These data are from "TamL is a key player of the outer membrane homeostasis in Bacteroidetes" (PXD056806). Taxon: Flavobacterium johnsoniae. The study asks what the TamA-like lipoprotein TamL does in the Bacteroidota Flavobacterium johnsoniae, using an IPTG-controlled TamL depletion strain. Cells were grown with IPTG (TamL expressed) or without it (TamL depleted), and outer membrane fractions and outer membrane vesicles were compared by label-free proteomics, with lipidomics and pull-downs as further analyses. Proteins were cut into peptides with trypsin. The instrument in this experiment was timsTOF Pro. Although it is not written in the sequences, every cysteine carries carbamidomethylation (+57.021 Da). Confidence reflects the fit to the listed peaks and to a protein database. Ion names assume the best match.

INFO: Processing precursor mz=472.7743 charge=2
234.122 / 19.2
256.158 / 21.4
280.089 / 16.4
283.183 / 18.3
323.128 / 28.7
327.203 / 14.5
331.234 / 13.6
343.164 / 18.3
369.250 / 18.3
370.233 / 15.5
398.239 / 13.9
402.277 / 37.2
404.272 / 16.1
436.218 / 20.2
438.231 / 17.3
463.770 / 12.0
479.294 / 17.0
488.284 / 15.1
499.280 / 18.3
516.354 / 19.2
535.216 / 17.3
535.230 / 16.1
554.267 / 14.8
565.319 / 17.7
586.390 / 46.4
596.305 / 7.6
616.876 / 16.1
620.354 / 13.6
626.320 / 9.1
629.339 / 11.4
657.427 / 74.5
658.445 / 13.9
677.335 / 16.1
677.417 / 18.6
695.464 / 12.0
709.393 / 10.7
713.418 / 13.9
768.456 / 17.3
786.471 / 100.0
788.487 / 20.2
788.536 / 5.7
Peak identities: 331.23 -> y3, 586.39 -> y6, 657.43 -> y7, 786.47 -> y8, 768.46 -> y8-18, 596.31 -> b7-18, 463.77 -> parent-18^2, 327.20 -> AAIA internal, 369.25 -> IAAI internal
Best candidate: GTEAAIAAIK (very strong)
PTMs: none
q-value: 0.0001
Protein match: 6,7-dimethyl-8-ribityllumazine synthase (ribH, A5FNH3)
Residues: 145-154
Protein's organism: Flavobacterium johnsoniae
Order taken from the database: G1-T2, A5-A7, A8-K10